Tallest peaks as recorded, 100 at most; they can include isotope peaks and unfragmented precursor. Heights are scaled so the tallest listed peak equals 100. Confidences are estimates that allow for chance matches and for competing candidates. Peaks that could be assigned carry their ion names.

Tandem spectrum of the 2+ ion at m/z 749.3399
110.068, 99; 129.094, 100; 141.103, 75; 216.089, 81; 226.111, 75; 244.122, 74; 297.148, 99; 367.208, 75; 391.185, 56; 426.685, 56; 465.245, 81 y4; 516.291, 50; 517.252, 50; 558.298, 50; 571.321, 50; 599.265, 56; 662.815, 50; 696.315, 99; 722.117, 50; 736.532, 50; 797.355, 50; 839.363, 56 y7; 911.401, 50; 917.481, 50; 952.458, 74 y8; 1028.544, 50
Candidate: NESSQLDC(cam)VGFNK
ID confidence: probable, 90%
Other contenders: nothing close
Modified residues: carbamidomethylation on C8
Chemical formula: C61H96N18O24S
Calculated monoisotopic mass: 1496.6566 Da
Error: +5.8 ppm
Share of listed intensity explained: 12%
Taxon: Bacillus subtilis
Observed mass: 1496.665 Da
Residues whose order the peaks leave open: N1-Q5, D7-V9, G10-K13

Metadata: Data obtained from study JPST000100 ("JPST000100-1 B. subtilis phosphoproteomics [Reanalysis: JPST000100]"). The sample under study is from Bacillus subtilis. Conditions of this sample: extract: phosphopeptide enrichment. Protease: trypsin. MS instrument: TripleTOF 5600.